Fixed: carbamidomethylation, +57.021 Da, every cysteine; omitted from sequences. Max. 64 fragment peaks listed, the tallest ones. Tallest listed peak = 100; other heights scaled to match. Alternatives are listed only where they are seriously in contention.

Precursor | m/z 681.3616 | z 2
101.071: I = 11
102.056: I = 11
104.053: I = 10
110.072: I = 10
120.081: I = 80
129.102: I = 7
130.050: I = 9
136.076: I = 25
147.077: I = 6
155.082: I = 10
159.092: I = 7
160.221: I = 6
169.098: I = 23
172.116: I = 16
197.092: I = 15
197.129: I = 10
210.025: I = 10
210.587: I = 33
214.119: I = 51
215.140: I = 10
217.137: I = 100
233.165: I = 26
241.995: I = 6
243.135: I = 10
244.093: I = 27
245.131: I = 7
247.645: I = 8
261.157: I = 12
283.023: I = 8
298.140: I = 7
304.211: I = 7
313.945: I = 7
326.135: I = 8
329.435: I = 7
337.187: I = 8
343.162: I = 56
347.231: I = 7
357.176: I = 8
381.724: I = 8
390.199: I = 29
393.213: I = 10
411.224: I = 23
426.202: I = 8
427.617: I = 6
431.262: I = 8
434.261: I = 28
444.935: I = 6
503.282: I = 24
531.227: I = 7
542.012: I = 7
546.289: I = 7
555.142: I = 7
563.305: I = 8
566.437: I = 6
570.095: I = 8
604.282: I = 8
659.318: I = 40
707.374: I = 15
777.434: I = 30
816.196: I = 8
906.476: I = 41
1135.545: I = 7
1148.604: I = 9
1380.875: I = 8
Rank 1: VNEIETIESSLK (prob. 99%)
Elemental formula: C58H100N14O23
Explained intensity: 27%
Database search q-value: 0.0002
From protein: Utrophin (UTRN, P46939)
Taxon: Homo sapiens
Specificity: one end was not made by the enzyme
Order taken from the database: V1-N2, T6-I7, S10-K12
Assignments:
  102.056 imm E
  129.102 y1-H2O
  197.092 b2-NH3
  214.119 b2
  326.135 b3-NH3
  343.162 b3
  347.231 y3
  357.176 int. NEI
  434.261 y4
  563.305 y5
  777.434 y7
  906.476 y8
  1148.604 y10

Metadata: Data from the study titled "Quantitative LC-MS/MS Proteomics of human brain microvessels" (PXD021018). The sample derives from Homo sapiens. Label-free quantitative proteomics of microvessels isolated from human brain samples to measure drug-metabolizing enzymes, transporters and other proteins for use in physiologically based pharmacokinetic models. The samples are individual donor brains. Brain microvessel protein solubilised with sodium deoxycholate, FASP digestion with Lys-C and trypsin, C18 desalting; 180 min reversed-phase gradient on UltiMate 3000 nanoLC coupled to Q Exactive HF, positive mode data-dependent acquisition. The sample: material: brain microvessels; extract: tryptic peptides (FASP). The proteins were cleaved with trypsin. MS instrument: Q Exactive HF | fragmentation: HCD.